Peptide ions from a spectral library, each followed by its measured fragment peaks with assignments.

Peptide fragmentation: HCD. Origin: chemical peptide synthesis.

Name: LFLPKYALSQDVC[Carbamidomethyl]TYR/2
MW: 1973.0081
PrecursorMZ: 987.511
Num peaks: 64
120.081 23 F immonium
129.103 79
136.076 16 Y immonium
141.493 7
147.112 14
152.106 7
175.119 29 y1
204.134 8
211.146 8
226.155 96 int(PK)
227.706 6
233.165 81 a2
235.107 9 int(YA)
261.160 77 b2
268.164 8
280.167 8
293.244 8
311.378 7
334.594 8
338.179 8 y2
339.240 10 int(LPK)
389.218 21 int(PKY)
391.201 13
405.024 7
413.225 8
424.227 7
502.299 9 int(LPKY)
512.272 6
573.344 14
586.737 9
599.263 12 y4
601.620 8
619.307 8
660.369 10 int(PKYALS)
698.329 52 y5
752.362 18 y12^2
790.414 8
792.403 8
800.888 70 y13^2
812.268 7
813.350 15 y6
857.437 19 y14^2
941.410 22 y7
946.427 7
968.474 8
969.482 15
973.768 8
998.449 9
1028.448 81 y8
1029.436 11
1141.528 57 y9
1168.554 8
1174.785 8
1212.564 99 y10
1261.609 8
1310.361 8
1363.027 10
1375.631 100 y11
1503.726 28 y12
1528.374 7
1531.847 9
1583.745 10 y13-17
1600.784 97 y13
1766.454 8
Posterior probability: 99%

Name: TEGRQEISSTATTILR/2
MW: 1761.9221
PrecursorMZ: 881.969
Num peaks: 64
102.055 18 E immonium
112.087 14 R-17 immonium
115.086 20
120.080 16
129.102 92
130.086 25
136.075 27
147.113 22
155.081 12
158.091 13 y1-17
175.119 100 y1
185.092 17
201.123 14 int(IS)
203.102 32 a2
212.140 12
226.118 17
226.153 14
229.119 12
230.117 11
231.098 22 b2
240.099 11 int(QE-18)
240.134 12
252.133 16
256.128 12
258.109 16 int(QE)
258.143 11
271.178 17 y2-17
280.129 13
288.202 17 y2
297.157 11
298.140 13
308.134 12
376.161 25
444.218 31 b4
527.250 21
558.336 21
673.328 22 b13-17^2
701.324 28 b6
766.923 60 y14^2
775.469 19 y7
817.422 19
842.440 13
849.397 11
850.442 12
855.449 11
859.954 55
862.503 13 y8
872.964 20 prec-18^2
890.432 11
901.444 12 b8
949.534 78 y9
983.561 20
984.569 39
1061.488 12
1062.609 39 y10
1071.599 17
1160.566 15 b11
1191.670 38 y11
1215.504 11
1233.602 12
1318.641 15
1319.710 28 y12
1344.637 16 b13-18
1447.749 14
Posterior probability: 99%

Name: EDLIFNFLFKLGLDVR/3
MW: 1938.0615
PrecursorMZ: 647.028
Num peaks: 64
120.081 30 F immonium
129.102 18
130.086 2
147.113 2
158.092 2 y1-17
175.119 15 y1
181.061 7
183.149 2
195.080 3
199.071 11
199.180 11 int(LI-28)
201.123 4 int(DL-28)
217.078 8
217.099 3
227.066 18 b2-18
227.175 4 int(LI)
229.117 3 int(DL)
233.165 13 int(IF-28)
234.124 11 int(FN-28)
243.116 6
245.075 32 b2
257.160 4 y2-17
261.159 10 int(IF)
262.118 46 int(FN)
274.187 100 y2
276.170 8 int(FK)
294.145 5
312.154 5
330.175 2
340.150 4 b3-18
358.161 9 b3
364.165 4
372.187 2 y3-17
375.202 17 int(IFN)
381.194 2
389.205 3
399.222 2 int(LGLD)
400.753 3 y7^2
407.229 4
409.187 25 int(FNF)
425.239 5
453.235 2 b4-18
474.288 2 y8^2
477.248 5
494.278 4
502.303 2 y4
505.241 3
522.270 7 int(IFNF)
527.320 3
559.319 27 y5
604.369 4 y10^2
661.382 3 y11^2
672.403 32 y6
674.392 4
734.917 5 y12^2
800.499 23 y7
910.519 2
930.541 2 y8-17
947.567 33 y8
1060.652 14 y9
1195.664 2
1207.713 5 y10
1208.732 4
1321.764 3 y11
Posterior probability: 99%

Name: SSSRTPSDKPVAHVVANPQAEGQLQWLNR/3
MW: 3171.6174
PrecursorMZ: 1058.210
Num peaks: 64
289.161 7 y2
402.246 7 y3
418.203 6 b4
588.325 11 y4
661.845 5
675.841 19 b13^2
691.340 18
693.249 5
711.379 12
716.380 8 y5
720.375 15 y12^2
725.376 66 b14^2
760.909 6
774.911 53 b15^2
796.430 6
810.428 47 b16^2
818.364 45 b8
858.942 9 b17-17^2
867.451 100 b17^2
915.979 6 b18^2
916.466 11
946.461 10 b9
980.010 12 b19^2
980.510 17 y17^2
982.424 8
983.419 9
1007.989 5
1014.551 14 y8
1015.544 15
1016.030 14 y18^2
1029.784 8
1037.000 5
1037.467 6
1038.130 6
1040.480 5
1042.525 7
1043.875 12
1044.795 6
1046.527 6
1047.199 11
1049.500 11
1052.214 22 prec-18^3
1052.543 86 prec-17^3
1080.050 19 b21^2
1114.092 7 y20^2
1114.594 11 y20^2 M+1
1142.570 5 b11
1143.591 12 y9
1172.587 6 b23^2
1178.138 21 y21^2
1178.640 46 y21^2 M+1
1213.622 7 b12
1214.626 11 y10
1229.122 6 b24^2
1233.597 8
1293.657 8
1386.706 7
1439.740 48 y12
1500.271 9
1553.796 19 y13
1554.775 19
1624.820 13 y14
1723.875 17 y15
1734.890 7
Posterior probability: 99%

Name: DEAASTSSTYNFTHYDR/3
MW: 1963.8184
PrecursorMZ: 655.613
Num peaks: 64
115.087 2 int(AA-28)
143.082 5 int(AA)
171.077 2 int(ST-18)
175.119 8 y1
181.061 9
185.093 2
189.087 3 int(ST)
199.071 7
217.082 58 a2
230.113 3 int(AAS)
242.114 2
245.077 100 b2
247.144 3
258.108 4
290.146 5 y2
298.104 5 b3-18
300.119 7
313.151 3
316.114 66 b3
359.157 3 a4
369.138 3 b4-18
387.151 17 b4
428.177 3
453.209 10 y3
456.172 2 b5-18
474.184 4 b5
514.892 4
558.249 5 y8^2
562.253 3
568.252 2
590.269 13 y4
608.773 7 y9^2
643.602 2
644.264 3
646.814 5
648.970 5
649.614 5 prec-18^3
652.289 17 y10^2
687.292 3 y11-17^2
691.315 15 y5
695.805 36 y11^2
728.319 3
737.325 5 y12-18^2
746.329 37 y12^2
771.834 18
777.413 5
780.841 8 y13-18^2
781.337 11 y13-17^2
789.845 85 y13^2
807.356 5
816.358 7 y14-18^2
816.857 8 y14-17^2
825.364 54 y14^2
838.384 9 y6
842.874 6
851.879 8 y15-18^2
860.882 52 y15^2
952.428 14 y7
1115.491 11 y8
1126.526 3
1213.569 2
1216.540 5 y9
1303.572 5 y10
1390.607 4 y11
Posterior probability: 99%

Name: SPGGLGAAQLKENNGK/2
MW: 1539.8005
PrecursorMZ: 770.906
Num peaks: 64
101.071 7 Q immonium
120.081 10
129.066 7
129.102 100 y1-18
130.086 15 y1-17
133.043 9
136.076 7
141.102 7
147.113 20 y1
155.081 13
157.097 18 a2
158.092 6
167.080 7 b2-18
169.097 7
171.112 7
171.149 9
173.127 7
175.119 20
183.112 7
185.091 10 b2
186.123 10 y2-18
197.129 7
200.103 9 int(GAA)
200.138 7
201.121 7
204.134 14 y2
209.095 6
212.102 16 int(PGG)
212.135 6
224.103 8 b3-18
226.154 9
233.128 12
240.133 13
253.129 7
258.107 8
261.123 8
268.128 6
268.164 7
281.120 6 b4-18
283.142 7
297.190 11
299.134 15 b4
301.187 15
329.186 12
343.198 17
357.176 8
411.494 7
415.188 7 y4-17
432.221 9 y4
561.261 9 y5
639.254 7
677.848 7
689.362 7 y6
727.383 8 y15^2
762.375 7
767.365 13
796.406 7
798.293 7
812.418 6
815.469 7
1089.486 7
1118.102 7
1129.568 7
1190.975 8
Posterior probability: 99%